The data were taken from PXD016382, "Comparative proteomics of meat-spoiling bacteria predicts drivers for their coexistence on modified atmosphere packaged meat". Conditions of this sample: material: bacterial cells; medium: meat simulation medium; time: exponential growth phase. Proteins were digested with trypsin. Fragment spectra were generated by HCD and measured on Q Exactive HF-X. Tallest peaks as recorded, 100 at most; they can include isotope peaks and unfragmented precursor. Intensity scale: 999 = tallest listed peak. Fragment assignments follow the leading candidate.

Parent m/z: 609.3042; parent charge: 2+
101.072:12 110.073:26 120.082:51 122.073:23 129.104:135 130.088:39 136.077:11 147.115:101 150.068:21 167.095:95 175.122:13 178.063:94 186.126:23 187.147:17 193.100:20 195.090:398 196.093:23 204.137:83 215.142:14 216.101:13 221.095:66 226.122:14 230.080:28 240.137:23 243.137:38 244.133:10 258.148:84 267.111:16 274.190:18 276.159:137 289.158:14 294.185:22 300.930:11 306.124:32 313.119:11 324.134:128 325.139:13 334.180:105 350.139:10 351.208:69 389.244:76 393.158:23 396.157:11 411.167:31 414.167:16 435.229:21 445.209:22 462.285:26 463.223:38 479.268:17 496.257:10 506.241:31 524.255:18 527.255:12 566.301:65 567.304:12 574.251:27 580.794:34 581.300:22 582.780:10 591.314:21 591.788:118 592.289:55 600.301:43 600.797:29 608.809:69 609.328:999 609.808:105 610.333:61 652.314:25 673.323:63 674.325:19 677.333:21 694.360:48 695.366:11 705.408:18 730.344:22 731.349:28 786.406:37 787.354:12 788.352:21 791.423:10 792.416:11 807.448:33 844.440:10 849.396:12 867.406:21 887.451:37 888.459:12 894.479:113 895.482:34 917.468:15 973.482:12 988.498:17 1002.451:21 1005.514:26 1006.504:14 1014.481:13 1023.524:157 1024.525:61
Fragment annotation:
147.115,y1
204.137,y2
351.208,y3
479.268,y4
566.301,y5
694.360,y6
807.448,y7
894.479,y8
1023.524,y9
580.794,y10++
195.090,b2
324.134,b3
411.167,b4
524.255,b5
652.314,b6
867.406,b8
1014.481,b9
129.104,y1-H2O
130.088,y1-NH3
186.126,y2-H2O
334.180,y3-NH3
677.333,y6-NH3
1005.514,y9-H2O
1006.504,y9-NH3
306.124,b3-H2O
393.158,b4-H2O
506.241,b5-H2O
849.396,b8-H2O
167.095,a2
496.257,a5
600.301,prec-H2O++
216.101,int. QS
267.111,int. HE
101.072,imm Q
110.073,imm H
120.082,imm F
196.093,b2 M+1
325.139,b3 M+1
567.304,y5 M+1
581.300,y10++ M+1
600.797,prec-H2O++ M+1
695.366,y6 M+1
895.482,y8 M+1
1024.525,y9 M+1
Sequences that fit:
- GHESIQSQFGK	strong
Modified residues: none | Formula: C52H80N16O18 | Matched intensity: 45% | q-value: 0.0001 | Residues whose order the peaks leave open: none